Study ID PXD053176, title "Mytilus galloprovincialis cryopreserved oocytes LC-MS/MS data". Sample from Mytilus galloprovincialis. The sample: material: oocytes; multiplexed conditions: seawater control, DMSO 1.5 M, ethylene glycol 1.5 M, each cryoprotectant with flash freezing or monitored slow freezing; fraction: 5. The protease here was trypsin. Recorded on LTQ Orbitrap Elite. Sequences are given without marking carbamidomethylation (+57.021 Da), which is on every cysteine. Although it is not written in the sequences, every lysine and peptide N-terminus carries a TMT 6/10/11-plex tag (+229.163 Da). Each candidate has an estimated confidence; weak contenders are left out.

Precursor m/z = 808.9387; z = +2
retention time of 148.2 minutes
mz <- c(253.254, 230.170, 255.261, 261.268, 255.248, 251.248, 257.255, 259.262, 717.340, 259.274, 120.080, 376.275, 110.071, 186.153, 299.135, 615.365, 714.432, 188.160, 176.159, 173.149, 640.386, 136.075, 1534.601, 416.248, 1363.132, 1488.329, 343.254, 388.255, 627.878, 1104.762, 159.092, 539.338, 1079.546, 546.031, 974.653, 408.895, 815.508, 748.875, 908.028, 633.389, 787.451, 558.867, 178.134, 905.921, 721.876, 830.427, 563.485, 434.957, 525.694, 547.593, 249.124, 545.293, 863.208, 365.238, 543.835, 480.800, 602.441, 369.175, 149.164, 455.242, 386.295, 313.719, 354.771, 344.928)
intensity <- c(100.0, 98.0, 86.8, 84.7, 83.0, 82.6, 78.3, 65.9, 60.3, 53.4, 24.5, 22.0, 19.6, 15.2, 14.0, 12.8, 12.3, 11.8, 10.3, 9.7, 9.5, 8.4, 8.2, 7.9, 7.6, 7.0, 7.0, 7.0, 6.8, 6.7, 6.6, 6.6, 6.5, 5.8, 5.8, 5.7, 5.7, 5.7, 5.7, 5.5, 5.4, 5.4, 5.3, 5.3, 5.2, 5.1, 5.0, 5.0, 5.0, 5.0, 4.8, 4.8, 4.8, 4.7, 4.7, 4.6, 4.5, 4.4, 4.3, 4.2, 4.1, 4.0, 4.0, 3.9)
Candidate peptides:
1) WEGDIFTYK, good, 90%
Monoisotopic mass: 1615.8652 Da
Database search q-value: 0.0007
Protein match: ATP-binding cassette, subfamily F, member 2 (MGAL_10B055816, A0A8B6CXA0)
Protein positions: 534-542
Organism: Mytilus galloprovincialis
Order not fixed by the main ion series: G3-D4
Ions assigned: {"120.080": "F immonium", "136.075": "Y immonium", "159.092": "W immonium", "230.170": "intact tag", "376.275": "y1", "388.255": "a1", "416.248": "b1", "539.338": "y2", "545.293": "b2", "640.386": "y3", "717.340": "b4", "787.451": "y4", "830.427": "b5"}